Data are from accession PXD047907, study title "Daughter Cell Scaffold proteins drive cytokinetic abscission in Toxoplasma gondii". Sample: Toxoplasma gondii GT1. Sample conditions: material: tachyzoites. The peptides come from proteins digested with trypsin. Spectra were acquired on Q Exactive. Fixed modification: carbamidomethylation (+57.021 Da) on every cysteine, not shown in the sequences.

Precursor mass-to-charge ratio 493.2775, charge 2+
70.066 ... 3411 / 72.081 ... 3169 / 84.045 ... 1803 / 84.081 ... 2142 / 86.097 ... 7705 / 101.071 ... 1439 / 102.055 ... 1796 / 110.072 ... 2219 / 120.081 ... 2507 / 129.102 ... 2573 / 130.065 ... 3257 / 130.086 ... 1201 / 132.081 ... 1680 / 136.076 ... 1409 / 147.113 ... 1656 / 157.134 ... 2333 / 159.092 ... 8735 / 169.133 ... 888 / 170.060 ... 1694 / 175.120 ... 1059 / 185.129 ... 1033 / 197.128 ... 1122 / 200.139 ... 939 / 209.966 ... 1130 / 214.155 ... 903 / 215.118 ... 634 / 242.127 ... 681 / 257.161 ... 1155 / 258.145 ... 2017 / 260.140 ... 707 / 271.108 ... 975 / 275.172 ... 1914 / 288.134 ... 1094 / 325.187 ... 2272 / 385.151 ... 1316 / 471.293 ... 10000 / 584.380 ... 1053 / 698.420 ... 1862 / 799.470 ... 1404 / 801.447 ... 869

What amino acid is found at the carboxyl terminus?
K (lysine).

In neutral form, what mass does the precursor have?
Result 984.540 Da; calc: (m/z − 1.00728) × 2.

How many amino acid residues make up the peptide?
Residue count: 8.

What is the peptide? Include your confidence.
WTNIPVQK 0.99

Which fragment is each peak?
70.066 (imm(P)) | 72.081 (imm(V)) | 84.045 (imm(Q-NH3)) | 84.081 (imm(K-NH3)) | 86.097 (imm(L/I)) | 101.071 (imm(Q)) | 129.102 (y1-H2O) | 130.086 (y1-NH3) | 147.113 (y1) | 159.092 (imm(W)) | 169.133 (PV-CO internal) | 197.128 (PV internal) | 257.161 (y2-H2O) | 258.145 (y2-NH3) | 260.140 (a2) | 275.172 (y2) | 288.134 (b2) | 325.187 (NIP internal) | 385.151 (b3-NH3) | 471.293 (y4) | 584.380 (y5) | 698.420 (y6) | 799.470 (y7)

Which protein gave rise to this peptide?
Putative heat shock protein 101 (TGGT1_257990, S7UZ38), residues 545 to 552.

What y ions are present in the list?
y1, y2, y4, y5, y6 and y7.

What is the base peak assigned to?
The ion observed at m/z 471.293 is y4. It represents the last 4 residues (PVQK), charge 1+.

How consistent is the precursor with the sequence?
The expected m/z is 493.2769, making the error +1.2 ppm.